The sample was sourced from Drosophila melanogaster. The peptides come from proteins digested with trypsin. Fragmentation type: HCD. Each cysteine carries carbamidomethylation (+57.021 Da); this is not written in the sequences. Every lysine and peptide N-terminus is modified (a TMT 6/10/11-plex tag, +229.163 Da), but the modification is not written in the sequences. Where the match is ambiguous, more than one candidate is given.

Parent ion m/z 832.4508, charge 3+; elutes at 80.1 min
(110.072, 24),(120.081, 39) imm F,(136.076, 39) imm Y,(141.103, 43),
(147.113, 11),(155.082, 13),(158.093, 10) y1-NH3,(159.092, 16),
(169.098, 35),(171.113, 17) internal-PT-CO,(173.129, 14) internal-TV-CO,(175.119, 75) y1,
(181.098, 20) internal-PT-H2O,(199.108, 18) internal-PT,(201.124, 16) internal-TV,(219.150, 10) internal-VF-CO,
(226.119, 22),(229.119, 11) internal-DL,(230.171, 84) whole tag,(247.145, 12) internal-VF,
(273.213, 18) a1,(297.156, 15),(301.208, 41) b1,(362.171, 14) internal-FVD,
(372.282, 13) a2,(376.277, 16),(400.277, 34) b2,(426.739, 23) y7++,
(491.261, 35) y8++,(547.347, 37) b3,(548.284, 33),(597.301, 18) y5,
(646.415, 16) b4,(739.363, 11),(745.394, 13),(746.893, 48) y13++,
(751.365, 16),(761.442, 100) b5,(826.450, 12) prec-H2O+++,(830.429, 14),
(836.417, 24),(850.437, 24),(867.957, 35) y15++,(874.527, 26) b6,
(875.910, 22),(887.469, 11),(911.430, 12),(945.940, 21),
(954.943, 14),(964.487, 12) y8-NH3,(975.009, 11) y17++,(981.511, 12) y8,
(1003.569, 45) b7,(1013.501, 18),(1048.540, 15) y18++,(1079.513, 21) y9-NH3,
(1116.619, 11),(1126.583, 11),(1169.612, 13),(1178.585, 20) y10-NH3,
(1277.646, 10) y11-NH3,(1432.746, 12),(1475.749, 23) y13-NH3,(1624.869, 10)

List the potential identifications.
#1 AVFVDLEPTVVDEVRTGTYR, 99%

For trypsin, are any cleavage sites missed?
The missed-cleavage count is 1, with no cut after R15.

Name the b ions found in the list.
b1, b2, b3, b4, b5, b6 and b7.